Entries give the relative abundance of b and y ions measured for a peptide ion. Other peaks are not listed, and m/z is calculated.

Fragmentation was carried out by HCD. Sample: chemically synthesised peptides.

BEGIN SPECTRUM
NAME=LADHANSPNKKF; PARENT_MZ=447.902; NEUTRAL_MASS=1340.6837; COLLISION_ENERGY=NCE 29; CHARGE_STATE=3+
ProductMz | int | annotation
166.086 | 17 | y1
185.128 | 21 | b2
294.181 | 24 | y2
300.155 | 6 | b3
311.651 | 3 | b6^2+
317.190 | 17 | y5^2+
355.167 | 3 | b7^2+
360.706 | 5 | y6^2+
417.727 | 3 | y7^2+
422.276 | 6 | y3
437.214 | 4 | b4
453.246 | 8 | y8^2+
508.251 | 7 | b5
521.775 | 42 | y9^2+
536.319 | 7 | y4
579.289 | 56 | y10^2+
588.810 | 8 | b11^2+
614.807 | 100 | y11^2+
622.294 | 9 | b6
633.372 | 23 | y5
709.326 | 11 | b7
720.404 | 6 | y6
834.447 | 8 | y7
905.484 | 13 | y8
920.422 | 2 | b9
1048.517 | 1 | b10
END SPECTRUM

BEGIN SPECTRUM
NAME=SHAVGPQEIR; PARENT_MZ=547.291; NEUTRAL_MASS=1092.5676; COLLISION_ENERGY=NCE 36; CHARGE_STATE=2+
ProductMz | int | annotation
175.119 | 14 | y1
225.098 | 96 | b2
288.203 | 18 | y2
296.135 | 60 | b3
395.204 | 8 | b4
417.246 | 1 | y3
452.225 | 3 | b5
503.775 | 6 | y9^2+
642.357 | 15 | y5
699.378 | 58 | y6
798.447 | 55 | y7
806.379 | 1 | b8
869.484 | 100 | y8
END SPECTRUM

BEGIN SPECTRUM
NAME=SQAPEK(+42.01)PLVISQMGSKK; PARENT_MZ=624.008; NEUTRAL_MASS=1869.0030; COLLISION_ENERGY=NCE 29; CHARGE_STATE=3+
ProductMz | int | annotation
147.113 | 6 | y1
216.098 | 100 | b2
275.208 | 2 | y2
287.135 | 33 | b3
342.172 | 1 | b6^2+
362.240 | 1 | y3
419.261 | 5 | y4
439.742 | 4 | y8^2+
550.302 | 5 | y5
594.344 | 7 | y11^2+
679.397 | 12 | y12^2+
683.336 | 5 | b6
743.919 | 5 | y13^2+
765.392 | 20 | y7
792.445 | 98 | y14^2+
827.963 | 65 | y15^2+
878.476 | 20 | y8
893.473 | 2 | b8
977.545 | 10 | y9
1090.629 | 4 | y10
1187.682 | 42 | y11
1357.787 | 1 | y12
END SPECTRUM